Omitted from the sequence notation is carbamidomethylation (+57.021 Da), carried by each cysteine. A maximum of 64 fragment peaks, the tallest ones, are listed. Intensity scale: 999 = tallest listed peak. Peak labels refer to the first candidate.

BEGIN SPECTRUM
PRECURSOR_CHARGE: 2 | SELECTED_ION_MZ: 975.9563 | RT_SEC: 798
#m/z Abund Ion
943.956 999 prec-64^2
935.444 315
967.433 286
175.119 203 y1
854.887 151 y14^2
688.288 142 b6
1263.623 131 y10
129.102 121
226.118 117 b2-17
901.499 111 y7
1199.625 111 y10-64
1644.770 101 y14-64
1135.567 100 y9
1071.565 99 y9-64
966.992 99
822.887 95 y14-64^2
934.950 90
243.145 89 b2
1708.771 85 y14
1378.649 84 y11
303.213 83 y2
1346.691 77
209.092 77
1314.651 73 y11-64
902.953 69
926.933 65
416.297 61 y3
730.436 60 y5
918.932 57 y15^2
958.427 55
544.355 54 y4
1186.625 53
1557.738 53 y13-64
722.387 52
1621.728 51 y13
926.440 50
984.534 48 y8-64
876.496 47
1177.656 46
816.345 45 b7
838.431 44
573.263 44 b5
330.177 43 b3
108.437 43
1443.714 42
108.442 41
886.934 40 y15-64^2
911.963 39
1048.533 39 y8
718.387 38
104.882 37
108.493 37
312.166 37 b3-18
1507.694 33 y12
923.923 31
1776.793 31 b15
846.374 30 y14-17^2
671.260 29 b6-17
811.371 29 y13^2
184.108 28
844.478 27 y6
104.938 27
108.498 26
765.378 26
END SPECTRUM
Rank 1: NKSNEDQSM[Oxidation]GNWQIKR (99%)
Modified residues: oxidation on M9
Molecular formula: C79H127N27O29S
Share of listed intensity explained: 65%
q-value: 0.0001
Source protein: Prelamin-A/C (LMNA, P02545)
Location: 456-471
Precursor neutral mass: 1949.898 Da
Order not fixed by the main ion series: none

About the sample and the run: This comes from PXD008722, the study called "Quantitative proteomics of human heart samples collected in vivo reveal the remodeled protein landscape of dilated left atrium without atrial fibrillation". The material is from Homo sapiens. The digest was prepared with trypsin. Which instrument and fragmentation? Q Exactive and HCD.